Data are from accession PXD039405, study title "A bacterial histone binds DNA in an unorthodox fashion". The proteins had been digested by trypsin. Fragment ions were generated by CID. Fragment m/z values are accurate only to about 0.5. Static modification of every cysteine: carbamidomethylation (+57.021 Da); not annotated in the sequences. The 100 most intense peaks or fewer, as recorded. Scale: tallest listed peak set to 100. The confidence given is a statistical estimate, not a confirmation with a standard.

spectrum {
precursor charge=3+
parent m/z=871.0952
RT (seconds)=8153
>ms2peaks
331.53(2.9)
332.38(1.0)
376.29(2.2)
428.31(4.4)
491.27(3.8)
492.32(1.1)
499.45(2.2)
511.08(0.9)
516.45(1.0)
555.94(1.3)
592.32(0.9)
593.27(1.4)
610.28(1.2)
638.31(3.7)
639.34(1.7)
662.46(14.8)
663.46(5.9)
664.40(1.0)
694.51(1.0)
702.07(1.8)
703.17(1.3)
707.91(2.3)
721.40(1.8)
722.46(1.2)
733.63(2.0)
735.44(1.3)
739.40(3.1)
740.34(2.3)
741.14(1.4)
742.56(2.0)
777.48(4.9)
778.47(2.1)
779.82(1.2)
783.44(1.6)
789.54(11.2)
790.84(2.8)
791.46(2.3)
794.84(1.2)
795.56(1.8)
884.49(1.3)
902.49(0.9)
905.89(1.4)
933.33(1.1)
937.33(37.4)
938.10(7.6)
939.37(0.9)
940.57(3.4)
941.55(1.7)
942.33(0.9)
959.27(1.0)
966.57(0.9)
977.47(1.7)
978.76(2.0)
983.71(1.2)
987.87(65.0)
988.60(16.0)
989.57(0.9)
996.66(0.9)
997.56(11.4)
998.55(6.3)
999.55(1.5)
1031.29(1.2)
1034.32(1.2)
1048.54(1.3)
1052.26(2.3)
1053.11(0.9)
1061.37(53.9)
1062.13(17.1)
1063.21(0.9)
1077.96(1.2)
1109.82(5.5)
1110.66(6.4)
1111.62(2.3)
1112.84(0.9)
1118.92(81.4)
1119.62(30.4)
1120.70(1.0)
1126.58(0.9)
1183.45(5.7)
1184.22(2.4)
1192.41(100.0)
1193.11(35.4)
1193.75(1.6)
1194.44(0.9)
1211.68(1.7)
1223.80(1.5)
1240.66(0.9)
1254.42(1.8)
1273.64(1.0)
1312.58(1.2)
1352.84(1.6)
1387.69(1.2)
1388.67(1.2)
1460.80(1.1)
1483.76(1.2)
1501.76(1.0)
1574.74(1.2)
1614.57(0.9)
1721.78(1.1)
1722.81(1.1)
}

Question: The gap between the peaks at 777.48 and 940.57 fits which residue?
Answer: The peaks are 163.09 apart, matching tyrosine (Y) with residue mass 163.06.

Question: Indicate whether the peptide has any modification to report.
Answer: None.

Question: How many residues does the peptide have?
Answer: Residue count: 22.

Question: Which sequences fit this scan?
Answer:
#1 DLFDFTYEDIEIIGYDPHPAIK | almost certain, 99%

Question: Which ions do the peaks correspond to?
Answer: 428.31 y4; 662.46 y6; 777.48 y7; 940.57 y8; 997.56 y9; 499.45 y9 2+; 1110.66 y10; 733.63 y13 2+; 790.84 y14 2+; 937.33 y16 2+; 987.87 y17 2+; 1061.37 y18 2+; 707.91 y18 3+; 1118.92 y19 2+; 1192.41 y20 2+; 376.29 b3; 491.27 b4; 638.31 b5; 739.40 b6; 1052.26 y18-H2O 2+; 1109.82 y19-H2O 2+; 742.56 b12-H2O 2+; 789.54 y20-NH3 3+ or y20-H2O 3+; 492.32 b4 iso1; 639.34 b5 iso1; 663.46 y6 iso1; 778.47 y7 iso1; 941.55 y8 iso1; 998.55 y9 iso1; 1111.62 y10 iso1

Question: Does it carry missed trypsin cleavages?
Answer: No missed cleavages.

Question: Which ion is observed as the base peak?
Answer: The peak at m/z 1192.41 is assigned to y20 2+, which represents the last 20 residues (FDFTYEDIEIIGYDPHPAIK), charge 2+.

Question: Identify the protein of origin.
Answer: Thymidylate synthase (thyA, Q6MID2, Bdellovibrio bacteriovorus), residues 238 to 259.

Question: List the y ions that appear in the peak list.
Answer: y4, y6, y7, y8, y9, y10, y13, y14, y16, y17, y18, y19 and y20.